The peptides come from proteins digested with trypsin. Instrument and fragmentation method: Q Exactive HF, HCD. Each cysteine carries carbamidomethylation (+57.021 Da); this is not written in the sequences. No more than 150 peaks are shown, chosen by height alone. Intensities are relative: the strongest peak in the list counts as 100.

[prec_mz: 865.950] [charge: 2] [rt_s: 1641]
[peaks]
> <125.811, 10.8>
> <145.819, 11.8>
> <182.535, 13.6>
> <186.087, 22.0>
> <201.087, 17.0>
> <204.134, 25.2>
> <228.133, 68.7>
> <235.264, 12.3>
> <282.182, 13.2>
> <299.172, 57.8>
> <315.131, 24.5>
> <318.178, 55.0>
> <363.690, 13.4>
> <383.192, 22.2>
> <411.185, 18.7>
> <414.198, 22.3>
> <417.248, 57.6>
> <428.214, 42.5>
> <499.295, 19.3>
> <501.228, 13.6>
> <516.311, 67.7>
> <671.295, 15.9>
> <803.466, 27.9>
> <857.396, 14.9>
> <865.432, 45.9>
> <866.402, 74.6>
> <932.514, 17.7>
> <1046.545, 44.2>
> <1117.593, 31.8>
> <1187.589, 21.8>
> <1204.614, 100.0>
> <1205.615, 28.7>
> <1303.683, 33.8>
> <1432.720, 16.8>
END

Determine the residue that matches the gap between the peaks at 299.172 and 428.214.
The observed gap, 129.042, agrees with the residue mass of glutamate (E), 129.043.

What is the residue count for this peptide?
Residue count: 17.

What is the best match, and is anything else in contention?
LNAEVSANESSIVVNGK
Probability: 99%

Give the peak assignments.
| m/z | ion |
|---|---|
| 1204.614 | y12+ |
| 228.133 | b2+ |
| 516.311 | y5+ |
| 299.172 | b3+ |
| 417.248 | y4+ |
| 318.178 | y3+ |
| 1046.545 | y10+ |
| 428.214 | b4+ |
| 1303.683 | y13+ |
| 1117.593 | y11+ |
| 1205.615 | y12+ M+1 |
| 803.466 | y8+ |
| 204.134 | y2+ |
| 315.131 | int(NAE) |
| 414.198 | int(NAEV) |
| 186.087 | int(NA) |
| 1187.589 | y12-NH3+ |
| 499.295 | y5-NH3+ |
| 411.185 | b4-NH3+ |
| 932.514 | y9+ |
| 201.087 | int(AE) |
| 1432.720 | y14+ |

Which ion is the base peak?
That's y12+ at m/z 1204.614, in other words the last 12 residues (SANESSIVVNGK), charge 1+.

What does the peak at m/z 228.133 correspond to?
The signal at m/z 228.133 corresponds to b2+, namely the first 2 residues (LN), charge 1+.

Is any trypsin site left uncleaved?
None.